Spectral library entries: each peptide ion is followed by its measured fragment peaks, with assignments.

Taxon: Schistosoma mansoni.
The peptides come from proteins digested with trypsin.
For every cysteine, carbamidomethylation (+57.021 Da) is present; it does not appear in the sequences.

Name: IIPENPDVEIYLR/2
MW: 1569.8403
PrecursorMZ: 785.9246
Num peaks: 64
110.066 58
120.081 96
129.102 63
130.086 20
136.075 80 immonium Y
147.113 37
169.134 14
173.128 27
175.119 77 y1
183.148 23
185.092 16
185.128 26
185.165 18
187.144 13
197.129 20
199.108 43
199.180 32 a2
201.123 26
211.144 14
213.087 32
215.139 26
217.136 19
227.102 50
229.117 16
232.140 24
235.106 17
242.149 29
243.132 19
245.131 25
249.123 13
251.102 26
251.148 14
267.109 16
277.118 18
279.094 18
288.203 32 y2
304.161 18
315.166 22
317.175 18
336.119 39
341.145 35 int PEN
360.157 16
449.239 15
533.272 16
693.391 16 y5
757.469 16
774.407 15
792.459 39 y6
886.504 39
907.487 15 y7
946.451 18
989.493 26 b9-H2O
1004.544 100 y8
1023.559 76
1088.610 23
1102.577 14 b10-H2O
1118.586 54 y9
1125.484 16
1137.628 17
1231.621 26
1247.621 21 y10
1330.670 36
1344.672 26 y11
1345.694 21
Reliability: 99%

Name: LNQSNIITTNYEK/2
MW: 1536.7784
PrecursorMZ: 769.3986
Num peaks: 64
129.102 14 y1-H2O
130.086 10 y1-NH3
132.077 9
136.076 9 immonium Y
147.113 17 y1
166.087 7
175.119 5
183.113 20
198.087 3 int QS-H2O
199.535 4
200.140 15 a2
202.082 7 int SN
211.108 13 b2-NH3
216.098 14 int QS
226.082 10
228.134 30 b2
243.109 17 int NQ
245.161 4
258.146 11 y2-H2O
276.155 11 y2
295.104 4
311.172 3
312.130 8 int NQS-H2O
313.114 7
315.166 10 int SNI
317.144 4 int TTN
330.141 7 int NQS
339.167 8 b3-NH3
356.194 12 b3
381.177 5
398.204 10
407.157 7 int NYE
408.188 4
425.214 7 b4-H2O
426.199 10 b4-NH3
439.219 20 y3
443.226 8 b4
444.185 4 int NQSN
452.215 6
480.209 6 int TTNY
505.204 4
522.231 9
523.216 8
536.235 9 y4-NH3
540.243 10 b5-NH3
553.263 27 y4
557.264 4 b5
625.330 5
636.300 6 y5-H2O
646.830 4 y11-H2O(2+)
653.325 9 b6-NH3
654.309 35 y5
670.350 6 b6
737.346 4 y6-H2O
755.358 88 y6
850.432 8 y7-H2O
851.411 3 y7-NH3
868.441 100 y7
878.430 4
981.523 37 y8
1095.569 32 y9
1164.582 8 y10-H2O
1182.604 50 y10
1293.629 13 y11-NH3
Reliability: 99%

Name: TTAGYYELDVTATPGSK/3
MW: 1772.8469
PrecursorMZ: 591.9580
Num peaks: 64
129.102 22 y1-H2O
130.086 22 y1-NH3
136.076 51 immonium Y
143.118 65
147.112 11 y1
155.082 11
157.097 9
171.112 13
173.056 7
173.092 9
173.128 5
175.108 6 a2
175.119 17
185.092 13 b2-H2O
185.165 38
187.108 12
187.144 25
197.129 20
198.501 9
201.123 16
203.103 10 b2
213.087 6
213.160 15
215.139 33
229.118 13
234.145 10 y2
242.114 8 int PGS
288.083 16
291.167 11 y3
293.114 10
338.182 13
354.213 20
355.070 5
388.219 100 y4
423.198 8
458.203 5
476.214 7 b5-H2O
486.268 15
488.283 11
489.264 18 y5
525.235 6
542.296 5 y6-H2O
560.304 17 y6
587.352 6
597.273 5
601.292 29
621.268 9
661.352 54 y7
674.384 21
714.379 11
739.410 6
742.408 5 y8-H2O
745.422 25
760.421 15 y8
828.457 6
843.417 14
875.444 15 y9
892.456 5
970.427 11
973.466 14
1083.504 8
1102.509 15
1203.559 7
1209.695 7
Reliability: 99%